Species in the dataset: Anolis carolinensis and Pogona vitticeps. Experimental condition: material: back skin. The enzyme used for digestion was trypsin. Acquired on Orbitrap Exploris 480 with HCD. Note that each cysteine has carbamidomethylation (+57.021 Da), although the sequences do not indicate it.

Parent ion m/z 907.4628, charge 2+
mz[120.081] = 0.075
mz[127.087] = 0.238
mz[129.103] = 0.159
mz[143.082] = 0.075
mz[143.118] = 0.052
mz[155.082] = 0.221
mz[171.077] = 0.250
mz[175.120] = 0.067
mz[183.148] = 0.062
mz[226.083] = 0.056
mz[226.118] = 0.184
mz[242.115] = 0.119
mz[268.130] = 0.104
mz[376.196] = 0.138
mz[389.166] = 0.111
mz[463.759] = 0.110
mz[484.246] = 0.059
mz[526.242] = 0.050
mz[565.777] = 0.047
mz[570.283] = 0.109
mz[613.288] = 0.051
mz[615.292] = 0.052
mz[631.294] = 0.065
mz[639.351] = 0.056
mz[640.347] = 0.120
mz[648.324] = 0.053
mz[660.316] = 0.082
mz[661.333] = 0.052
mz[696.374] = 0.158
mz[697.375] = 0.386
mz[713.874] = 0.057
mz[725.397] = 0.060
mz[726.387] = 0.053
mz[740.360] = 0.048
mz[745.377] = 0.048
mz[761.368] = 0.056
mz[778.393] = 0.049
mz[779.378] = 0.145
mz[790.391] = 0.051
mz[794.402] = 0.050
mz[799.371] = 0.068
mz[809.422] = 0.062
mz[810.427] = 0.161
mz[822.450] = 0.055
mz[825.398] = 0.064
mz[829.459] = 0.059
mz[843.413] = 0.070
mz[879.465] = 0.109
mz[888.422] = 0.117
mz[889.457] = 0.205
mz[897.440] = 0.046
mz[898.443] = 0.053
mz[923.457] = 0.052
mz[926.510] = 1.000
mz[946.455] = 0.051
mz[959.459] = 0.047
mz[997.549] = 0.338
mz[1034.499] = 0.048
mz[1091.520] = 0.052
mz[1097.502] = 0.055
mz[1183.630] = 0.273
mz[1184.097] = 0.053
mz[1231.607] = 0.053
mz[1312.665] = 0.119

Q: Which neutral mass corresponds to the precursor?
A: Neutral mass = 2 × (m/z − 1.00728) = 1812.911 Da.

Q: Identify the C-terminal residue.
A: It is arginine (R).

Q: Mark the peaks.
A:
* 175.120 = y1 +R
* 376.196 = y4 +GGS
* 829.459 = y8
* 926.510 = y9 +P
* 463.759 = y9++
* 997.549 = y10 +A
* 1183.630 = y11 +W
* 1312.665 = y12 +E
* 389.166 = b4
* 631.294 = b6 +LE
* 888.422 = b8 +WA
* 648.324 = y12-NH3++
* 484.246 = b5-H2O
* 613.288 = b6-H2O
* 799.371 = b7-H2O

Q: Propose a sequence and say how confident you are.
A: SSVDLEWAPPLKDGGSR
Confidence in the match: 0.99

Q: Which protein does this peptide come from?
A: Titin (TTN, A0ABM5EUM0, Pogona vitticeps), residues 18510 to 18526.

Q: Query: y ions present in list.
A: y1, y4, y8, y9, y10, y11 and y12.

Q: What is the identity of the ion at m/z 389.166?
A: Ion b4 is the peak at m/z 389.166: the first 4 residues (SSVD), charge 1+.

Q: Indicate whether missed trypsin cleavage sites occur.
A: Uncut after K12; total 1.